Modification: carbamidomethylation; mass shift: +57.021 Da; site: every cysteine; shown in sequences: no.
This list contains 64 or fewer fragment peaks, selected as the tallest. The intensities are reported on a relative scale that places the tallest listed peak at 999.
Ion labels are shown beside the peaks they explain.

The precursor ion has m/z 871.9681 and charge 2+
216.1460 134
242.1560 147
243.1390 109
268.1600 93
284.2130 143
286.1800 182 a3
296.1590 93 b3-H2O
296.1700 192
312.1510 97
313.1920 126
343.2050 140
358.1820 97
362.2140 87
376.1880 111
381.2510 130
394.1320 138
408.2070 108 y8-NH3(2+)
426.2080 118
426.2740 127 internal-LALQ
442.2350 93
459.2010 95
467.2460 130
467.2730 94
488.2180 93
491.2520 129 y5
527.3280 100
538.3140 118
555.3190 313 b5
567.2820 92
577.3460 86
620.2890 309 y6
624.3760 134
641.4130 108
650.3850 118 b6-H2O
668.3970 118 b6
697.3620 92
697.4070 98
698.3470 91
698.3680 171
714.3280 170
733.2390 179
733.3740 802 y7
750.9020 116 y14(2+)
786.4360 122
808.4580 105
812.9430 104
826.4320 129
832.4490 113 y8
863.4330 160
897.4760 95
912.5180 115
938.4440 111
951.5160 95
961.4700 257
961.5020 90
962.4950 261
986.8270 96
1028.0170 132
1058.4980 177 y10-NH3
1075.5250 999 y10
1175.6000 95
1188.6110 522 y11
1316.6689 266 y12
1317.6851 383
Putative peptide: ELALQINEVLEEAGSK 99%
Theoretical neutral mass: 1741.9098 Da; Error: +6.8 ppm; Matched intensity: 42%; Bonds covered: 8 of 15; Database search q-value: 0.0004; Source protein: RNA helicase (CHLRE_12g539100v5, A0A2K3D5D3); Precursor neutral mass: 1741.922 Da

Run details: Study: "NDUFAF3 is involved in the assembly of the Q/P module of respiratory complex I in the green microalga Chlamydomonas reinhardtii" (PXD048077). The sample comes from Chlamydomonas reinhardtii. Sample conditions: material: purified mitochondria; extract: immunoprecipitation eluate. Protein digestion was performed with trypsin. Recorded on Q Exactive.